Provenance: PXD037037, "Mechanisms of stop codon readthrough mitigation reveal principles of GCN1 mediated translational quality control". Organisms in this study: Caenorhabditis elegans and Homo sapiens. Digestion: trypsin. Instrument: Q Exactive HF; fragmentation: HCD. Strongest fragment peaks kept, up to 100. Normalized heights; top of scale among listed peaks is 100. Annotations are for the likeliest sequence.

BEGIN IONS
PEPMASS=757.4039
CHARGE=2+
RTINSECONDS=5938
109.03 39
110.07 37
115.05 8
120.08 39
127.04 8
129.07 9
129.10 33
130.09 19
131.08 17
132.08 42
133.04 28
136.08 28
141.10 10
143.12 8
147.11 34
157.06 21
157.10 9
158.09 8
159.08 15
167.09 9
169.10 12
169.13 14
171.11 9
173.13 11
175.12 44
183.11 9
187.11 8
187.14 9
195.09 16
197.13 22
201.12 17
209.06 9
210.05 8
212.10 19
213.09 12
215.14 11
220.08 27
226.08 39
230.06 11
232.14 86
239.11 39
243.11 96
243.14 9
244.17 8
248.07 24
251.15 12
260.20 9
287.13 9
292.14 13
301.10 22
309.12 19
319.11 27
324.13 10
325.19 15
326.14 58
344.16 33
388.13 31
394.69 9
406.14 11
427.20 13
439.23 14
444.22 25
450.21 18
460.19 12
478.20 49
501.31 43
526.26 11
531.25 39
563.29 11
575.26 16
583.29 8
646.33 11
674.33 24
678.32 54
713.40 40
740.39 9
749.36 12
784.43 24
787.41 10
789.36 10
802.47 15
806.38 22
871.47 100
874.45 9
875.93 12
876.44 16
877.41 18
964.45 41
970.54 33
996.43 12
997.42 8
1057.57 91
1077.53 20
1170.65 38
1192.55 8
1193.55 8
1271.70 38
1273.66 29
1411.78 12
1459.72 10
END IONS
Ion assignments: y1 +R at 175.12, y5 at 501.31, y7 +PD at 713.40, y8 +A at 784.43, y9 +S at 871.47, y10 +V at 970.54, y11 +S at 1057.57, y12 +L at 1170.65, y13 +T at 1271.70, b2 +NQ at 243.11, b3 +T at 344.16, y1-17 at 158.09, b2-17 at 226.08, b3-18 at 326.14, b4-18 at 439.23, b5-18 at 526.26
Proposed peptide: NQTLSVSAPDLAAAR (prob. 99%)
Elemental formula: C63H108N20O23; Precursor error: +2.4 ppm; Intensity explained: 31%; Bond coverage: 9 of 14; Species: Caenorhabditis elegans; Order not shown by the fragments: N1-Q2, P9-D10, L11-A14
Apparently also in the isolation window: C(cam)SASIPGHGEPVISAQFSPDGR [z=3] - y2 at 232.14, b2 at 248.07, b3 at 319.11, b4 at 406.14, y4 at 444.22, y5 at 531.25, y6 at 678.32, y7 at 806.38, y8 at 877.41, y9 at 964.45, y10 at 1077.53, b12 at 1192.55, y12 at 1273.66, y14 at 1459.72